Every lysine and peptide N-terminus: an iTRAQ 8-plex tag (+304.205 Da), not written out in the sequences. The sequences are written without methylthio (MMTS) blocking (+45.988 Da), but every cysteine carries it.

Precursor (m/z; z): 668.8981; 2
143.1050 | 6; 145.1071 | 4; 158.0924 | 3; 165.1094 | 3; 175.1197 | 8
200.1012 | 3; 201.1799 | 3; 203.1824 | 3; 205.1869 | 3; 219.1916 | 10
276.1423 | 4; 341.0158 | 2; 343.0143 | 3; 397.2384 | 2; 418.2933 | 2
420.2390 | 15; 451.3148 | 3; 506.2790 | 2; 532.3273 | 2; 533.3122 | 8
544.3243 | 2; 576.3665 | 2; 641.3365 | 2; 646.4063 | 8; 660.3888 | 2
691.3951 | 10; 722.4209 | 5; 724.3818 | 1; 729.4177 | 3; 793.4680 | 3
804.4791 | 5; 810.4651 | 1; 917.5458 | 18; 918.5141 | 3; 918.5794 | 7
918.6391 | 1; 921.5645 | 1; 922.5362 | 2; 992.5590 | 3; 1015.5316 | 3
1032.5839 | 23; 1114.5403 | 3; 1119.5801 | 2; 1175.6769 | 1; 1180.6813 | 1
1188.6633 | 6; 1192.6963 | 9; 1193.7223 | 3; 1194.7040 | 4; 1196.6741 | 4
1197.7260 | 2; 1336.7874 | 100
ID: DLLFQALGR (0.99)
Mass error: -0.1 ppm | Backbone bonds with an ion: 6 of 8 | Protein's organism: Homo sapiens | Neutral mass: 1335.782 Da
Peak labels:
m/z 1336.7874: p+
m/z 917.5458: y8+
m/z 420.2390: b1+
m/z 691.3951: y6+
m/z 175.1197: y1+
m/z 646.4063: b3+
m/z 804.4791: y7+
m/z 158.0924: y1-NH3+
m/z 992.5590: b6+
m/z 793.4680: b4+
m/z 544.3243: y5+
m/z 660.3888: p-NH3++

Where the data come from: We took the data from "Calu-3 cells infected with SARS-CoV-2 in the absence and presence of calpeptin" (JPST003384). Organism of origin: Homo sapiens. Recorded for this sample: strain: Calu-3; material: cells. Digestion of the proteins employed trypsin. The instrument was TripleTOF 5600.